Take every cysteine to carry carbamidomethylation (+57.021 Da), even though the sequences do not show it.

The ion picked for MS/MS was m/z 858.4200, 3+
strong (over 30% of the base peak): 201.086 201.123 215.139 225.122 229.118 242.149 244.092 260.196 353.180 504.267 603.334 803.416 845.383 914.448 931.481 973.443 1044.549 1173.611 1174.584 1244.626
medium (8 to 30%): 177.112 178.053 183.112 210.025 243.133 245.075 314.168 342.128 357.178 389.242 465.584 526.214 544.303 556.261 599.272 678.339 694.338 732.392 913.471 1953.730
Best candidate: LDGETTDLQDQIAELQAQ(+0.98)VDELK (highly likely)
Chemical formula: C108H177N27O45
Theoretical neutral mass: 2572.2392 Da
Mass error: -0.4 ppm
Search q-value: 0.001
Source protein: Myosin-10 (Myh10, Q61879)
Species: Mus musculus
Ions assigned: 201.086 (internal-AE); 201.123 (a2); 215.139 (internal-EL-CO); 225.122 (internal-EL-H2O); 229.118 (b2); 242.149 (internal-LQ); 243.133 (internal-EL); 244.092 (internal-QD); 245.075 (internal-DE); 260.196 (y2); 357.178 (internal-DLQ); 389.242 (y3); 504.267 (y4); 599.272 (b6-H2O); 603.334 (y5); 732.392 (y6); 803.416 (y7); 845.383 (b8); 913.471 (y8-H2O); 914.448 (y8-NH3); 931.481 (y8); 973.443 (b9); 1044.549 (y9); 1173.611 (y10); 1244.626 (y11)

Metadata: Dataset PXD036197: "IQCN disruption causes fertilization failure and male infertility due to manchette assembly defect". The biological material was derived from Mus musculus. Recorded for this sample: strain: C57BL/6J; material: testis; time: 8 weeks of age; extract: calmodulin immunoprecipitation eluate. The proteins were cleaved with trypsin. The spectra were recorded on Q Exactive HF. Processing: isotope clusters collapsed and converted to charge 1; other peaks left as measured.